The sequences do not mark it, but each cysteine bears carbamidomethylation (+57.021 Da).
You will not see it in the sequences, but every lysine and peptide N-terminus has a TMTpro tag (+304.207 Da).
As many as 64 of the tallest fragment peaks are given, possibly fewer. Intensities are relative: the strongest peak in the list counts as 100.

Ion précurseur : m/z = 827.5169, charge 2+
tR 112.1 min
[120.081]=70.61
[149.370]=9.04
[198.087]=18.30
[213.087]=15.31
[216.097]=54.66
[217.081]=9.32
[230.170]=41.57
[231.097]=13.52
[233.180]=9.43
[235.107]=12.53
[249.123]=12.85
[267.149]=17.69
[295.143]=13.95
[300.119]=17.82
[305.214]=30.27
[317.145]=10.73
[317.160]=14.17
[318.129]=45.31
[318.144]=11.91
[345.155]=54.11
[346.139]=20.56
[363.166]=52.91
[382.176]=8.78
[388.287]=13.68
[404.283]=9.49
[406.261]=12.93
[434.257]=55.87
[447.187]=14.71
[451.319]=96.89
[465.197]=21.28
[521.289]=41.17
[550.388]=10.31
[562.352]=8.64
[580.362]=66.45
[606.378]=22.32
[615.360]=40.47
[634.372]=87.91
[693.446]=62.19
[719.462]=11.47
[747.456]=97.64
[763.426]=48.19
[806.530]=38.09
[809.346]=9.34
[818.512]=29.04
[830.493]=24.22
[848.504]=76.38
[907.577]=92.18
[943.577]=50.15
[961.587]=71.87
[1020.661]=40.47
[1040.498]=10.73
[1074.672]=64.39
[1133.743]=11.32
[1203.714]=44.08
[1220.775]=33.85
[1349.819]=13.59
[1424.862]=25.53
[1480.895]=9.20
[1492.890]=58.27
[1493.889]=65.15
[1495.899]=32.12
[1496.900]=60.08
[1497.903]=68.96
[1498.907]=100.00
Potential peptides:
- ESLITLIEK (almost certain)
Formula: C63[13C]14H134N12[15N]4O22
Precursor error: -1.0 ppm
Precursor neutral mass: 1653.019 Da
Order taken from the database: none
Explained peaks:
305.214  intact tag
406.261  a1
434.257  b1
451.319  y1
521.289  b2
562.352  y2-H2O
580.362  y2
606.378  a3
634.372  b3
693.446  y3
719.462  a4
747.456  b4
806.530  y4
818.512  precursor-H2O++
830.493  b5-H2O
848.504  b5
907.577  y5
943.577  b6-H2O
961.587  b6
1020.661  y6
1074.672  b7
1133.743  y7
1203.714  b8
1220.775  y8

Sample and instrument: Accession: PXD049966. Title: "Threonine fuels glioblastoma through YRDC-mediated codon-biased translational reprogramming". Species: Homo sapiens. Sample details: strain: GSC456; material: glioblastoma stem cells; health: glioblastoma; fraction: 04. Cleavage enzyme: trypsin. Run on Orbitrap Fusion Lumos, fragmented with HCD.